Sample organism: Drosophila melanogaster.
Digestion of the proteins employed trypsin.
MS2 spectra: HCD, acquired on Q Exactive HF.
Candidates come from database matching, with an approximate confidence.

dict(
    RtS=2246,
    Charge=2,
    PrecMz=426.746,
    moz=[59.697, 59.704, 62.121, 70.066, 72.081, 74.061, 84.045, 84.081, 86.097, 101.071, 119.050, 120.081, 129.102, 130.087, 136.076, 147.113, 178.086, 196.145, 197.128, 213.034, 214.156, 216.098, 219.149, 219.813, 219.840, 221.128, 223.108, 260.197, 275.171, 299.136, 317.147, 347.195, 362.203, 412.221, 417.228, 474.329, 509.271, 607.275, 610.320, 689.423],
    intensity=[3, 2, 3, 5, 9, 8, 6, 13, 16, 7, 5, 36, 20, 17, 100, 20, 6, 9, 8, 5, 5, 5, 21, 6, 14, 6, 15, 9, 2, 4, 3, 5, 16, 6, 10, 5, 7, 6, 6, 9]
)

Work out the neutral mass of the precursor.
M = (m/z − 1.00728) × 2 = 851.477 Da.

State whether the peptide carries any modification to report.
Modifications to report: none.

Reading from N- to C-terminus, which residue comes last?
Lysine, i.e. K.

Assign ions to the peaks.
74.06: imm T; 84.05: imm Q-NH3; 84.08: imm K-NH3; 86.10: imm L/I; 101.07: imm Q; 129.10: y1-H2O; 130.09: y1-NH3; 136.08: imm Y; 147.11: y1; 216.10: int(SQ); 223.11: a2; 260.20: y2; 299.14: int(SQT-H2O); 317.15: int(SQT); 474.33: y4; 689.42: y6

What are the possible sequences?
#1 YSQTIIK (near certain)

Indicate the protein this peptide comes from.
39 kDa FK506-binding nuclear protein (Fkbp39, P54397), residues 15 to 21.

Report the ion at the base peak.
The ion imm Y gives the peak at m/z 136.076; it corresponds to the immonium ion of tyrosine.